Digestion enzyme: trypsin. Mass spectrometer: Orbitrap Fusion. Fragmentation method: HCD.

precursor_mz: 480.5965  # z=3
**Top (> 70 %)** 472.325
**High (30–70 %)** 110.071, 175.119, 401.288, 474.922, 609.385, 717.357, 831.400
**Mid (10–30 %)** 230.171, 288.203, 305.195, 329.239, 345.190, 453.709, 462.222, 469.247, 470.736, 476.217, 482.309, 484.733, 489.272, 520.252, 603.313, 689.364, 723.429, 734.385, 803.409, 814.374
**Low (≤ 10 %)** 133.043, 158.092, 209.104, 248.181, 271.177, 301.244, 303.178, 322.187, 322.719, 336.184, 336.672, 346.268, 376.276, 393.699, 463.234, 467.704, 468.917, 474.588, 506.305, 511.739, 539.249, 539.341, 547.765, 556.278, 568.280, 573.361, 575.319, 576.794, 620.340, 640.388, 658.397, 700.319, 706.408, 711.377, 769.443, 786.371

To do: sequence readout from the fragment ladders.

For precursor m/z 480.5965 and charge 3+: neutral mass 1438.768 Da.

y fragments, read from the C-terminus, starting with one water and one proton (19.018):
y1 175.119: +156.101 = R
y2 288.203: +113.084 = L/I
y3 401.288: +113.085 = L/I
y4 472.325: +71.037 = A
y5 609.385: +137.060 = H
y6 723.429: +114.044 = N
The whole peptide (MH+) lies 716.35 above the last y ion, matching a stretch of undetermined residues

b series (read from the N-terminus; start 1.007, a proton):
b1 329.239: +328.232 = V with the terminal +229.16
b2 489.272: +160.033 = C(+57.02)
b3 603.313: +114.041 = N
b4 717.357: +114.044 = N
b5 831.400: +114.043 = N

Answer: the peptide is (tmt)-VC(cam)NNNHALIR, with calculated mass 1438.767 Da. Note that the steps do not separate L from I.

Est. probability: 99%
Marked peaks:
175.119: y1
288.203: y2
401.288: y3
472.325: y4
609.385: y5
305.195: y5^2
723.429: y6
556.278: y9^2
329.239: b1
489.272: b2
603.313: b3
717.357: b4
831.400: b5
484.733: b6^2
520.252: b7^2
576.794: b8^2
158.092: y1-NH3
271.177: y2-NH3
706.408: y6-NH3
547.765: y9-NH3^2
814.374: b5-NH3
476.217: b6-NH3^2
511.739: b7-NH3^2
568.280: b8-NH3^2
301.244: a1
575.319: a3
689.364: a4
803.409: a5
474.588: p-H2O^3
474.922: p-NH3^3
209.104: HA internal
322.187: HAL internal
110.071: immonium H
133.043: immonium C(cam)
230.171: cleaved tag